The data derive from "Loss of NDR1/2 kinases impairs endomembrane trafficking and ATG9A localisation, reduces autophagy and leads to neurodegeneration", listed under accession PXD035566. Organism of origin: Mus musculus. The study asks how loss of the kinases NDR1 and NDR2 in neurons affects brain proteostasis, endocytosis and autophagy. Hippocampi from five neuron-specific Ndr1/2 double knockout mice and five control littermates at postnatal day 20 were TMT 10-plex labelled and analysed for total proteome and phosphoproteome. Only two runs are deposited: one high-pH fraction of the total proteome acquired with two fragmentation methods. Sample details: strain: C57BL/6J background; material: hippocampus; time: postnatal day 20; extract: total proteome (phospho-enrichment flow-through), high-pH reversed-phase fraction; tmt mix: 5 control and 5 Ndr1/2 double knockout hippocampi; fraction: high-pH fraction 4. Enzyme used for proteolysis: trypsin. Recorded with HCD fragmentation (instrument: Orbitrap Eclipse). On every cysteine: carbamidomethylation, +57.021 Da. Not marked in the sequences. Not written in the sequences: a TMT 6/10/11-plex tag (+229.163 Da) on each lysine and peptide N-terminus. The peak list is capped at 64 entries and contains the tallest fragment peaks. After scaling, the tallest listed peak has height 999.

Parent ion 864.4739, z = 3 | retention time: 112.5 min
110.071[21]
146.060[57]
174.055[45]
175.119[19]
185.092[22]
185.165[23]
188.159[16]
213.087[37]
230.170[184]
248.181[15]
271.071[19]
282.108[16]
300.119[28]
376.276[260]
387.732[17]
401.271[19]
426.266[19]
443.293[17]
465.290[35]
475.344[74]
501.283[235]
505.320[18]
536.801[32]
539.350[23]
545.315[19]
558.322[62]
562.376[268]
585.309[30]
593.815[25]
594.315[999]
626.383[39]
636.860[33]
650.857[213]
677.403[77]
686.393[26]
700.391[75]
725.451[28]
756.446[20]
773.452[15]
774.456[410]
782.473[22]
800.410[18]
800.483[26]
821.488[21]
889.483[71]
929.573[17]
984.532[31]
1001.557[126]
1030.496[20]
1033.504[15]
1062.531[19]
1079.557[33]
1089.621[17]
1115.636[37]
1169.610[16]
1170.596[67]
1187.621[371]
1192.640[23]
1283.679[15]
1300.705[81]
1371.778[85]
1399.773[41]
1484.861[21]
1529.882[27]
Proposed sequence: GRISVGSDADLVIW(kyn)DPDSVK (prob. 90%)
Mods: oxidation to kynurenine on W14
Precursor mass error: -0.4 ppm
Source protein: Dihydropyrimidinase-related protein 2 (Dpysl2, O08553)
Location: 399-418
Observed mass: 2590.400 Da
Assignments:
| m/z | ion |
|---|---|
| 594.32 | b10^2 |
| 774.46 | y5 |
| 1187.62 | b10 |
| 562.38 | y3 |
| 376.28 | y1 |
| 501.28 | b8^2 |
| 650.86 | b11^2 |
| 230.17 | tag ion |
| 1001.56 | b8 |
| 1371.78 | a12 |
| 1300.71 | b11 |
| 677.40 | y4 |
| 700.39 | b12^2 |
| 475.34 | y2 |
| 889.48 | y6 |
| 1170.60 | b10-17 |
| 1399.77 | b12 |
| 626.38 | b4-17 |
| 213.09 | internal DP |
| 1079.56 | y7 |
| 536.80 | b9^2 |
| 984.53 | b8-17 |
| 585.31 | b10-18^2 |
| 725.45 | b5-17 |
| 300.12 | internal PDS |
| 539.35 | b3-17 |
| 1192.64 | y8 |
| 185.09 | internal DP-28 |
| 782.47 | b6-17 |
| 756.45 | y5-18 |
| 1062.53 | y7-17 |
| 426.27 | b2-17 |
| 387.73 | y5^2 |
| 443.29 | b2 |
| 1169.61 | b10-18 |
| 282.11 | internal PDS-18 |
| 1283.68 | b11-17 |